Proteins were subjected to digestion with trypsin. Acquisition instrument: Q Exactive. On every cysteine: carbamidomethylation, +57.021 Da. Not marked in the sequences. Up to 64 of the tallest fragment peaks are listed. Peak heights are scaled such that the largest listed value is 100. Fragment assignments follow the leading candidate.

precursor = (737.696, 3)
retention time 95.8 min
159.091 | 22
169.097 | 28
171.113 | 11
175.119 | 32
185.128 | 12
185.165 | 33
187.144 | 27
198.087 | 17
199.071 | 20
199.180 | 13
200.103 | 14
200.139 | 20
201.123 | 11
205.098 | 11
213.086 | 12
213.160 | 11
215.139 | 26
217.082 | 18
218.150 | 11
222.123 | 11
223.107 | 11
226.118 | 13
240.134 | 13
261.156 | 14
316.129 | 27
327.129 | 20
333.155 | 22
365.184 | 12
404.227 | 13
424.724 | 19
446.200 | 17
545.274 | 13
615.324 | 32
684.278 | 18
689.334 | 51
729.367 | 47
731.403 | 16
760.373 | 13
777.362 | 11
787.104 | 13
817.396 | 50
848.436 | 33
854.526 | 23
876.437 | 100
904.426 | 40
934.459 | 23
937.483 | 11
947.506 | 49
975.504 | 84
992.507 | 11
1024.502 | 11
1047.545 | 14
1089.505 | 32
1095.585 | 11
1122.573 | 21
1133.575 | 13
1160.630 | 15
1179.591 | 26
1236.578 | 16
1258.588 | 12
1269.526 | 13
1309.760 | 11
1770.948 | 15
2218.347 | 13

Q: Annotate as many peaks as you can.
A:
- y2 +AK, 218.150
- y3 +W, 404.227
- y6 +GNN, 689.334
- y7 +A, 760.373
- y8 +G, 817.396
- y9 +S, 904.426
- y11 +GQ, 1089.505
- y12 +F, 1236.578
- b5, 615.324
- b6 +N, 729.367
- b6^2+, 365.184
- b7 +F, 876.437
- b8 +V, 975.504
- b9 +F, 1122.573
- b10 +G, 1179.591
- y2-H2O, 200.139
- y2-NH3, 201.123
- a7, 848.436
- a8, 947.506
- int. FG, 205.098
- int. PD, 213.086
- int. PDN, 327.129
- int. FGQ, 333.155
- immonium W, 159.091

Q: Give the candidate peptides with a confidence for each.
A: VFRPDNFVFGQSGAGNNWAK
Est. probability: 0.99